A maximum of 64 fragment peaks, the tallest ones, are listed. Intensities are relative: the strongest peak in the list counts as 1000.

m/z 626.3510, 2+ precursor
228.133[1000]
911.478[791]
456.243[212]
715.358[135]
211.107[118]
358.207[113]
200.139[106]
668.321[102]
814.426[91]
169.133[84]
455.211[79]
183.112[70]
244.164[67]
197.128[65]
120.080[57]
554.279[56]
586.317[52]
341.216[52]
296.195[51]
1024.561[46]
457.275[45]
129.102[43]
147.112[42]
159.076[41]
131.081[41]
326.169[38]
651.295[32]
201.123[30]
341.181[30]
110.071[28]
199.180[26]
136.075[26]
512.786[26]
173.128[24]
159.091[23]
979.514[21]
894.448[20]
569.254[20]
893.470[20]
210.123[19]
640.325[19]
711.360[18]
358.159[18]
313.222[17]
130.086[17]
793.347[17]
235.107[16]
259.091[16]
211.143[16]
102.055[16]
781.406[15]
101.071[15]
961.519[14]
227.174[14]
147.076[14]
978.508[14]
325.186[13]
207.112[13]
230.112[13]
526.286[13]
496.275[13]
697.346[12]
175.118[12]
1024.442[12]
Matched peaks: 147.112 is y_1 +K | 244.164 is y_2 +P | 358.207 is y_3 +N | 457.275 is y_4 +V | 586.317 is y_5 +E | 715.358 is y_6 +E | 814.426 is y_7 +V | 911.478 is y_8 +P | 456.243 is y_8 2+ | 1024.561 is y_9 +I | 512.786 is y_9 2+ | 228.133 is b_2 +LN | 341.216 is b_3 +I | 129.102 is y_1-H2O | 130.086 is y_1-NH3 | 341.181 is y_3-NH3 | 697.346 is y_6-H2O | 893.470 is y_8-H2O | 894.448 is y_8-NH3 | 210.123 is b_2-H2O | 211.107 is b_2-NH3 | 200.139 is a_2 | 313.222 is a_3 | 169.133 is int. PV-CO | 197.128 is int. PV | 211.143 is int. IP | 259.091 is int. EE | 325.186 is int. NIP | 326.169 is int. PVE | 358.159 is int. VEE | 455.211 is int. PVEE | 554.279 is int. PVEEV | 668.321 is int. PVEEVN | 102.055 is imm E
Best candidate: LNIPVEEVNPK
Confidence in the match: firm
Elemental formula: C56H94N14O18 | Calculated monoisotopic mass: 1250.6871 Da | Share of listed intensity explained: 83% | Order not shown by the fragments: L1-N2

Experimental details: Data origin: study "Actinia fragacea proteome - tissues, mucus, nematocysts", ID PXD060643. Taxonomy: Actinia fragacea. The sample: extract: SDT buffer protein extract, trypsin digest. Protein cleavage by trypsin. MS/MS acquired on Q Exactive HF.